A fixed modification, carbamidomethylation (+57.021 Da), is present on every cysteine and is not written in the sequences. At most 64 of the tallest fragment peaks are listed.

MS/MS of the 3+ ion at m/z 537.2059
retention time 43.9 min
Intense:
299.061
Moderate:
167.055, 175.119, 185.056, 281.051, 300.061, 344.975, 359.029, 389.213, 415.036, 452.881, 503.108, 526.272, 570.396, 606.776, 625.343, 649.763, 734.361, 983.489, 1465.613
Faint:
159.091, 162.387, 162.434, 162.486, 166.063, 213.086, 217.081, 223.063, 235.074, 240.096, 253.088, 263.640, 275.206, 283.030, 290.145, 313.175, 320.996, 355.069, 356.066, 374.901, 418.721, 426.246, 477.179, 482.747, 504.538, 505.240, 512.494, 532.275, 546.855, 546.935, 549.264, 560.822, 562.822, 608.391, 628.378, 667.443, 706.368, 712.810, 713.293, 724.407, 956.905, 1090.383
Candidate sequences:
- DS[+79.9663]DDDEEVVHVDR | firm
PTMs: phosphorylation on S2; Formula: C60H93N18O32P; Theoretical neutral mass: 1608.5941 Da; Precursor mass error: +1.1 ppm; Explained intensity: 21%; Order not fixed by the main ion series: D1-S2, D5-E7
Marked peaks:
- 175.119: y1
- 185.056: b2-H3PO4
- 263.640: y4²⁺
- 283.030: b2
- 290.145: y2
- 313.175: y5²⁺
- 389.213: y3
- 418.721: y7-NH3²⁺
- 482.747: y8-H2O²⁺
- 504.538: parent-H3PO4³⁺
- 526.272: y4
- 549.264: y9²⁺
- 606.776: y10²⁺
- 625.343: y5
- 724.407: y6

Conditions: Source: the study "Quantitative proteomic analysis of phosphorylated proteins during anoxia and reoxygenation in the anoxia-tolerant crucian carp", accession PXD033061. The sample was prepared from Carassius carassius. Conditions of this sample: material: brain; extract: phosphopeptides (TiO2 enrichment). Digest: trypsin. The mass spectrometer used for acquisition was Q Exactive.